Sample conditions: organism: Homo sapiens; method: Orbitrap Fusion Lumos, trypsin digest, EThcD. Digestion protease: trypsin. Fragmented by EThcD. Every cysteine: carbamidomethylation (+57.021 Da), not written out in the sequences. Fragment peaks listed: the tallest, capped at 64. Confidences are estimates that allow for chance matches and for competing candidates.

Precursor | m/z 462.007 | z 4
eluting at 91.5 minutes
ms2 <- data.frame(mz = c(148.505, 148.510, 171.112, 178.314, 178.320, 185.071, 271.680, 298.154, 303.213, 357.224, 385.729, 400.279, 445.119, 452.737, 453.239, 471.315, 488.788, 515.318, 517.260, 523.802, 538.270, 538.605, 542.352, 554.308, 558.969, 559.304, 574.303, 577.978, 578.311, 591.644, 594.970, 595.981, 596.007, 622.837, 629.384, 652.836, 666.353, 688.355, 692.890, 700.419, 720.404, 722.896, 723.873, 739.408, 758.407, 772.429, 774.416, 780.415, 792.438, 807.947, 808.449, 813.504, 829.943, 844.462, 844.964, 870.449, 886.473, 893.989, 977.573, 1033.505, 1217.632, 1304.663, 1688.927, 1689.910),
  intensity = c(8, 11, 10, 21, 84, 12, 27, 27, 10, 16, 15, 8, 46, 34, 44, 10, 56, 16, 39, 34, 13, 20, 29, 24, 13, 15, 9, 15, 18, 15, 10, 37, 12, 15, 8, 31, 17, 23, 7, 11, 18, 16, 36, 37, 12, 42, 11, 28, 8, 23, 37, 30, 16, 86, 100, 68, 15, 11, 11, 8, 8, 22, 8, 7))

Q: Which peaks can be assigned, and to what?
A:
ion	m/z
y2+ +KR	303.213
y15+++	558.969
y16+++ +G	577.978
z3+ +LKR	400.279
z4+ +A	471.315
z5+ +A	542.352
z5++	271.680
z6+ +S	629.384
z7+ +A	700.419
z8+ +L	813.504
z9++ +Y	488.788
z10++ +M	554.308
z11++ +H	622.837
z12++ +S	666.353
z13++ +L	722.896
z14++ +V	772.429
z15++ +D	829.943
b2+ +LG	171.112
c5+	515.318
c7+ +SH	739.408
c8+ +M	870.449
c9+ +Y	1033.505
c9++	517.260
c11+ +LA	1217.632
c12+ +S	1304.663
c12++	652.836
c13++ +A	688.355
c14++ +A	723.873
c15++ +L	780.415
c16++ +K	844.462
z9+H+	977.573
y15+++ isotope	559.304
y16+++ isotope	578.311
c16++ isotope	844.964

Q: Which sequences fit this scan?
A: {"LGDVLSHMYLASAALKR": "confident"}

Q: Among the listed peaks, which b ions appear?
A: b2.

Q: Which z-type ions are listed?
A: z3, z4, z5, z6, z7, z8, z9, z10, z11, z12, z13, z14 and z15.

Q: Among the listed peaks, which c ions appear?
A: c5, c7, c8, c9, c11, c12, c13, c14, c15 and c16.

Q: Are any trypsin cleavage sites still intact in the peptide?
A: The peptide has 1, after K16.